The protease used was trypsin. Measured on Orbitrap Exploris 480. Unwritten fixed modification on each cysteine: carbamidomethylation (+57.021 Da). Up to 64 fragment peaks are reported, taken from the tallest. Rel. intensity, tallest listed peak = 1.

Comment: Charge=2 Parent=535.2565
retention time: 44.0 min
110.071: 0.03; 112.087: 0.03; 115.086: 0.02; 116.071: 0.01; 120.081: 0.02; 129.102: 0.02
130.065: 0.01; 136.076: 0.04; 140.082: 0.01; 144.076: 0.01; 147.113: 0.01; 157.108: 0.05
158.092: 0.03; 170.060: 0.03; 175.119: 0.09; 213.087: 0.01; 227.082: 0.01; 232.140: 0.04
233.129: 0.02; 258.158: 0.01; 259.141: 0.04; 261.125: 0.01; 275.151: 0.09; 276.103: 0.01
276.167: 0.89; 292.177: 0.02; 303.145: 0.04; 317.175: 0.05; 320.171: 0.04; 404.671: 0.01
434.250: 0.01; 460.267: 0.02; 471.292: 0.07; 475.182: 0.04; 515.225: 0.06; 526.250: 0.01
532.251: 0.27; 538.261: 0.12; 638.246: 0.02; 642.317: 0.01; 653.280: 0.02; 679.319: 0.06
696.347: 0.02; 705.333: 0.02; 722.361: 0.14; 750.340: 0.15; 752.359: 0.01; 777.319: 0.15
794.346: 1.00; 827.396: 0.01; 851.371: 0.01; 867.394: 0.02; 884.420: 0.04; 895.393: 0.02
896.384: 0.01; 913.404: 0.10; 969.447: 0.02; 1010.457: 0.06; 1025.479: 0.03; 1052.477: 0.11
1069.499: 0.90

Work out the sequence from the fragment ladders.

Precursor neutral mass is 1068.498 Da (m/z 535.2565, charge state 2+).

The y ions, taken from the C-terminus, build up from water plus a proton (19.018):
y1 175.119: +156.101 = R
y2 276.167: +101.048 = T
y4 538.261: +262.094 = perhaps D + F, or M + M (order unknown)
y6 750.340: +212.079 = perhaps D + P (order unknown)
y7 913.404: +163.064 = Y
Final y -> MH+: 156.10 = R

b series, read from the N-terminus, starting from a proton (1.007):
b2 320.171: +319.164 = perhaps R + Y (order unknown)
b4 532.251: +212.080 = perhaps D + P (order unknown)
b5 679.319: +147.068 = F
b6 794.346: +115.027 = D
b7 895.393: +101.047 = T
End of the b ladder to MH+ - H2O: 156.10 = R

These steps get as far as RY(212.080 Da)FDTR, leaving the gaps open.

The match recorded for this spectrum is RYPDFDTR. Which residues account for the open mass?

- PD: calculated 212.080, observed 212.080
Its calculated mass is 1068.499 Da, and the precursor gives 1068.498.

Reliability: 99%
Fragment matches: 112.087 Imm-R-NH3 | 120.081 Imm-F | 136.076 Imm-Y | 157.108 y1-H2O | 158.092 y1-NH3 | 175.119 y1 | 213.087 internal PD | 258.158 y2-H2O | 259.141 y2-NH3 | 261.125 y4-NH3 2+ | 276.167 y2 | 292.177 a2 | 303.145 b2-NH3 | 320.171 b2 | 475.182 internal PDFD | 515.225 b4-NH3 | 526.250 precursor-H2O 2+ | 532.251 b4 | 538.261 y4 | 679.319 b5 | 750.340 y6 | 777.319 b6-NH3 | 794.346 b6 | 867.394 a7 | 895.393 b7 | 896.384 y7-NH3 | 913.404 y7 | 1069.499 precursor